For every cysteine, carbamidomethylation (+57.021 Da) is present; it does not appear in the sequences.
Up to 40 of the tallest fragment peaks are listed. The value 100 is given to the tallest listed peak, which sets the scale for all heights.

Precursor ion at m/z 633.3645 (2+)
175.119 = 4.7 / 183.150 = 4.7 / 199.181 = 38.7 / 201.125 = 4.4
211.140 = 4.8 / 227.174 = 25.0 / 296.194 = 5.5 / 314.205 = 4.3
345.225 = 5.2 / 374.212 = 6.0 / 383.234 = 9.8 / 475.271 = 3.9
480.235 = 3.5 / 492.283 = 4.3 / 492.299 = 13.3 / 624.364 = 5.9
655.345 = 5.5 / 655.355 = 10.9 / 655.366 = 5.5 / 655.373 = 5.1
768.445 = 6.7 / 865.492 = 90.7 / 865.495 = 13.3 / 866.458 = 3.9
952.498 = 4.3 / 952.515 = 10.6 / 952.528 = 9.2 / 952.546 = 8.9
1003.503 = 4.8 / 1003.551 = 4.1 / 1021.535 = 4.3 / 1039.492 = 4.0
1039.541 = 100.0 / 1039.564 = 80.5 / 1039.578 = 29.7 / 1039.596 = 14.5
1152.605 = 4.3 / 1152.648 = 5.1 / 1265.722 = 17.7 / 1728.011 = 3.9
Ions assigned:
  175.119 y1+ +R
  345.225 y3+ +GL
  492.299 y4+ +F
  655.355 y5+ +Y
  768.445 y6+ +L
  865.495 y7+ +P
  952.528 y8+ +S
  1039.564 y9+ +S
  1152.648 y10+ +L
  227.174 b2+ +LL
  314.205 b3+ +S
  475.271 y4-NH3+
  1021.535 y9-H2O+
  296.194 b3-H2O+
  383.234 b4-H2O+
  199.181 a2+
  624.364 p-H2O++
  1265.722 p+
  201.125 int LS
Peptide call: LLSSPLYFGLR, probability 0.99
Modifications: none; Elemental formula: C61H96N14O15; Calculated monoisotopic mass: 1264.7180 Da; Precursor mass error: -2.8 ppm; Intensity explained: 45%; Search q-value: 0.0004; Observed mass: 1264.714 Da; Order taken from the database: G9-L10

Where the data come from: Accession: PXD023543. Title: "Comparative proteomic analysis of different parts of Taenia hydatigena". Material from Taenia hydatigena was analysed. The study compares the proteomes of two parts of the larval cyst (Cysticercus tenuicollis) of the canine tapeworm Taenia hydatigena: the scolex (CS) and the cyst without the scolex (CWS). The cysts were collected from the mesentery of slaughtered sheep and profiled by label-free LC-MS/MS, with selected proteins validated by Western blotting. Proteolytic enzyme: trypsin. Instrument: TripleTOF 5600.